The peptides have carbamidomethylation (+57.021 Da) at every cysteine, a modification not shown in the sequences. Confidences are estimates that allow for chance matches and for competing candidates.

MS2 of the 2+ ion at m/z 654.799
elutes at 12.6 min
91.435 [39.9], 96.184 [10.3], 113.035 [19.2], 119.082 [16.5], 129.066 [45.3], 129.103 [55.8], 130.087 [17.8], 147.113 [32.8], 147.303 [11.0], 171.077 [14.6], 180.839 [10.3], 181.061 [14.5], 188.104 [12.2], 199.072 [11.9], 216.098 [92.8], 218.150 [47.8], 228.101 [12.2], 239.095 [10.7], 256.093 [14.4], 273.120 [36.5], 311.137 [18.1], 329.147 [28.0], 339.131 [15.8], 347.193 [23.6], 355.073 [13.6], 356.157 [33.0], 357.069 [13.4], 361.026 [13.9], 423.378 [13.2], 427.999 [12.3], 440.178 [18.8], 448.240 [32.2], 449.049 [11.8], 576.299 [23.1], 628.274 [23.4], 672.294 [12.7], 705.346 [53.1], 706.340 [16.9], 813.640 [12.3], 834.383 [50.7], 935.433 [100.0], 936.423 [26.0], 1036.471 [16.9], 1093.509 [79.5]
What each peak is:
- y1, 147.113
- y2, 218.150
- y3, 347.193
- y4, 448.240
- y5, 576.299
- y6, 705.346
- y7, 834.383
- y8, 935.433
- y9, 1036.471
- y10, 1093.509
- b2, 216.098
- b3, 273.120
- y1-H2O, 129.103
- y1-NH3, 130.087
- b2-NH3, 199.072
- b3-NH3, 256.093
- b4-H2O, 356.157
- a2, 188.104
Peptide call: TNGTTEEQTEAK
Confidence: 0.99
PTMs: none
Intensity explained: 62%
Bond coverage: 10 of 11
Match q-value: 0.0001
Protein: Cell growth-regulating nucleolar protein (Lyar, Q08288)
Protein positions: 171-182
Species: Mus musculus
Observed mass: 1307.583 Da

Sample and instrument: Organism of origin: Mus musculus. Recorded for this sample: strain: B16F10; material: cells; genotype: stable expression of TurboID-MFN2; extract: streptavidin pull-down of biotinylated proteins. Proteins were proteolysed with trypsin. Recorded with HCD fragmentation (instrument: Q Exactive).